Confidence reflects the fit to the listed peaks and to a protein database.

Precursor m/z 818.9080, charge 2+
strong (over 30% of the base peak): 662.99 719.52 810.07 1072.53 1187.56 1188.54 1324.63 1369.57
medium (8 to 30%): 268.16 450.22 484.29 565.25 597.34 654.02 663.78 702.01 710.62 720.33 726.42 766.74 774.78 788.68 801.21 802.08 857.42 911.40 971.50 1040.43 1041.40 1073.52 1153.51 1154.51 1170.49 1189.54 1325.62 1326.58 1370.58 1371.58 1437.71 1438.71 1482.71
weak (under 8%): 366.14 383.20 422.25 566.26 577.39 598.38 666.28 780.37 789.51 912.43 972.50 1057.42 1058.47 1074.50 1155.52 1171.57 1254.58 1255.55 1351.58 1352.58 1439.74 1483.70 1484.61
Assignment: AQLHDTNMELTDLK[Label:13C(6)15N(2)]
ID confidence: 0.99
Formula: C62[13C]6H113N17[15N]2O25S | Calculated mass: 1635.8018 Da | Error: -0.2 ppm | Matched intensity: 79% | Backbone bonds with an ion: 12 of 13 | Protein match: Protein phosphatase 1 regulatory subunit 12A (PPP1R12A, O14974) | Location: 948-961 | Precursor neutral mass: 1635.801 Da | Residues the ladder does not order: A1-Q2
Fragment assignments:
* 268.16 = y2
* 366.14 = y3-NH3
* 383.20 = y3
* 422.25 = a4
* 450.22 = b4
* 484.29 = y4
* 565.25 = b5
* 566.26 = b5 iso1
* 577.39 = b10++
* 597.34 = y5
* 598.38 = y5 iso1
* 654.02 = y11-H2O++
* 662.99 = y11++
* 666.28 = b6
* 719.52 = y12++
* 726.42 = y6
* 780.37 = b7
* 810.07 = parent-H2O++
* 857.42 = y7
* 911.40 = b8
* 912.43 = b8 iso1
* 971.50 = y8
* 972.50 = y8 iso1
* 1040.43 = b9
* 1041.40 = b9 iso1
* 1072.53 = y9
* 1073.52 = y9 iso1
* 1153.51 = b10
* 1154.51 = b10 iso1
* 1170.49 = y10-NH3
* 1171.57 = y10-NH3 iso1
* 1187.56 = y10
* 1188.54 = y10 iso1
* 1254.58 = b11
* 1255.55 = b11 iso1
* 1324.63 = y11
* 1325.62 = y11 iso1
* 1351.58 = b12-H2O
* 1352.58 = b12-NH3
* 1369.57 = b12
* 1370.58 = b12 iso1
* 1437.71 = y12
* 1438.71 = y12 iso1
* 1482.71 = b13
* 1483.70 = b13 iso1

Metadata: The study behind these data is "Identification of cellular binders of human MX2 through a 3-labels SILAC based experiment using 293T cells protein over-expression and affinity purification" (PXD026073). Sample origin: Homo sapiens. Sample conditions: strain: 293T; material: cell lysate; extract: streptavidin affinity purification. The digesting enzyme was trypsin. Instrument used: LTQ Orbitrap Velos. Fragments were measured at unit resolution, so match them within 0.5 m/z.